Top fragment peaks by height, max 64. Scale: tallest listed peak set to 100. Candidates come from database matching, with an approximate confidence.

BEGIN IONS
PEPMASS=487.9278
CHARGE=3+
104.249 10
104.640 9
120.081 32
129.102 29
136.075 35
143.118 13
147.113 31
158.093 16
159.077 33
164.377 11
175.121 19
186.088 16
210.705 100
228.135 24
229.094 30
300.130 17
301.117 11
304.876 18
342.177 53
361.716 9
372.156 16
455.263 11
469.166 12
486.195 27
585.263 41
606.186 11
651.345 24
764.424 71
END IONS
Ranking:
- DANANVILNNLYK | 99%
PTMs: none
Theoretical neutral mass: 1460.7623 Da
Error: -0.5 ppm
Bond coverage: 7 of 12
Species: Bacillus subtilis
Precursor neutral mass: 1460.762 Da
What each peak is:
147.11 → y1 +K
651.35 → y5
764.42 → y6 +L
301.12 → b3 +DAN
372.16 → b4 +A
486.20 → b5 +N
585.26 → b6 +V
129.10 → y1-H2O
469.17 → b5-NH3
159.08 → a2
158.09 → internal AN-CO
186.09 → internal AN
228.14 → internal LN
229.09 → internal NN
300.13 → internal NAN
342.18 → internal LNN
455.26 → internal ILNN
136.08 → imm(Y)

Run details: The origin of the sample is Bacillus subtilis subsp. subtilis str. 168. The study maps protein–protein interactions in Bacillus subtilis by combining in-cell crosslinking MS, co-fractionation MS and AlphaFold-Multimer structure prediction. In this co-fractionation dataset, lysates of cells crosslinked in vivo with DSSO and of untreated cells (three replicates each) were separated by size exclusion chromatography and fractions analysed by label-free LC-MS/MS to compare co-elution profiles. Sample conditions: strain: 168. The protease here was trypsin. Acquired on Q Exactive.